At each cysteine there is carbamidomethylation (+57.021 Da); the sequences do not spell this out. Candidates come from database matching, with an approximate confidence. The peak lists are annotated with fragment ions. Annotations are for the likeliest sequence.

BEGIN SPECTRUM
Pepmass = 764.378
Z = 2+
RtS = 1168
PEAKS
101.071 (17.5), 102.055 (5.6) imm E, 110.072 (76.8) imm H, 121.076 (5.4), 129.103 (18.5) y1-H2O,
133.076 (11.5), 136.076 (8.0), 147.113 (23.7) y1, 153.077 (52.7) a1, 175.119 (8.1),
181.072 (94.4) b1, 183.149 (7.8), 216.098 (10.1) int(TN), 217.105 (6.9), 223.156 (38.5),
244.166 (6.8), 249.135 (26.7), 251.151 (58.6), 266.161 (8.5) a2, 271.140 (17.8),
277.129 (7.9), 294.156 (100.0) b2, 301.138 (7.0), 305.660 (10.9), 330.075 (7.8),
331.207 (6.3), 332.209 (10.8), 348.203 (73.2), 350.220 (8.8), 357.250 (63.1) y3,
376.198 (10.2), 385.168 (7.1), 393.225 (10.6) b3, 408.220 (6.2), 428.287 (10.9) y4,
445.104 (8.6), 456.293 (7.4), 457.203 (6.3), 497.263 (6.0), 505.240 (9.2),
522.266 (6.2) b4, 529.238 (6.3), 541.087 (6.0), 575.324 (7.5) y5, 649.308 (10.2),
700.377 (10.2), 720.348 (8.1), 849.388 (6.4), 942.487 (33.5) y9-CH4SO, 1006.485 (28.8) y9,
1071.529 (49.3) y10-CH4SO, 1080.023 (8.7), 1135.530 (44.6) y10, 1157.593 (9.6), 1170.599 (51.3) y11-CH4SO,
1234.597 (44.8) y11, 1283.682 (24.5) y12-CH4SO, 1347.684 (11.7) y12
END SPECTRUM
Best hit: (carb)-HLVESTNEM(ox)APLK
Posterior probability: 0.85
Alternative assignments: anything else - 0.15
Modifications: carbamylation on the N-terminus and oxidation on M9
Molecular formula: C64H106N18O23S
Bond coverage: 8 of 12
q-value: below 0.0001
Protein match: UDP-glucose:glycoprotein glucosyltransferase 1 (Uggt1, Q6P5E4)
Location: 307-319

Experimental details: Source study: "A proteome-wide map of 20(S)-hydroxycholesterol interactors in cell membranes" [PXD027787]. Species: Mus musculus. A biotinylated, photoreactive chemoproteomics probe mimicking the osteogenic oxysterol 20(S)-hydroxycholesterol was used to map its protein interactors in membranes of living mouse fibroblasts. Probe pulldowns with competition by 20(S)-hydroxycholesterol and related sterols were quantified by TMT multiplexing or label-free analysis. Peptides were produced with trypsin as the protease. Fragment ions were generated by HCD.